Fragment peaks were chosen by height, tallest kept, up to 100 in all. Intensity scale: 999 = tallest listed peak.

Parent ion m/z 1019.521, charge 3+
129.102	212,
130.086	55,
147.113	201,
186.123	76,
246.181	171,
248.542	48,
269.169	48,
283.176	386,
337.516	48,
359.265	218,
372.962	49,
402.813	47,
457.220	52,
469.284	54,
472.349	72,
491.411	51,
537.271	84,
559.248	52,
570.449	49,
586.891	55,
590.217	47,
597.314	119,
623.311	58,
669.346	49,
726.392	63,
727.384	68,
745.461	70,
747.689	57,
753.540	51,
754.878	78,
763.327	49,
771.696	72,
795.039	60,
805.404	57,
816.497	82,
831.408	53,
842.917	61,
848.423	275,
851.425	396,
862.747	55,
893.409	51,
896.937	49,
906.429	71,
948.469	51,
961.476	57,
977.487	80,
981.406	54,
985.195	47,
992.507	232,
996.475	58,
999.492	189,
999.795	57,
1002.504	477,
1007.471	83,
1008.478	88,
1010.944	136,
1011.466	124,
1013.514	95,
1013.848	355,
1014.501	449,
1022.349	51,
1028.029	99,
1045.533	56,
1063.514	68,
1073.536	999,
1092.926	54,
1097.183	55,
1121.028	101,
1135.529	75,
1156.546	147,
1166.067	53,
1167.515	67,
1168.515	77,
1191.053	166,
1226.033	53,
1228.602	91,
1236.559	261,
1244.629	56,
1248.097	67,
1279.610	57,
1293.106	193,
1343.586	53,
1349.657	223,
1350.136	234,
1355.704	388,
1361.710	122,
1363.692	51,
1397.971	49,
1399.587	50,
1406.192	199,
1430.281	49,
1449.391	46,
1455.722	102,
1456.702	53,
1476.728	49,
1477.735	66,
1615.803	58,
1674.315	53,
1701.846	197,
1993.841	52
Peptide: NVVRQEFEAPGKPQDSSQQDAC(cam)LILVK
Confidence: 0.99
Other contenders: none found
Bond coverage: 16 of 26
Precursor neutral mass: 3055.541 Da
Stretches of unproven order: N1-R4, Q5-E6, F7-E8, P10-K12, P13-Q14, S16-Q18
Fragment matches:
129.102	y1-H2O
130.086	y1-NH3
147.113	y1
186.123	a2
246.181	y2
283.176	int. PGK
359.265	y3
469.284	b4
472.349	y4
537.271	b9++
623.311	int. PGKPQD
669.346	b12-H2O++
726.392	b6
745.461	y6
816.497	y7
842.917	y15-NH3++
848.423	b15++
851.425	y15++
992.507	y18++
999.492	b18++
1002.504	b8
1013.514	precursor-H2O+++
1013.848	precursor-NH3+++
1028.029	y19++
1063.514	b19++
1073.536	b9
1121.028	b20++
1156.546	b21++
1236.559	b22++
1293.106	b23++
1349.657	b24++
1355.704	b12
1361.710	y12
1363.692	y24-H2O++
1406.192	b25++
1455.722	b26++
1476.728	y13
1477.735	y13 M+1
1701.846	y15

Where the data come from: Experimental condition: run type: standard. The fragments were produced by HCD. No biological sample was used; the peptides were synthesised.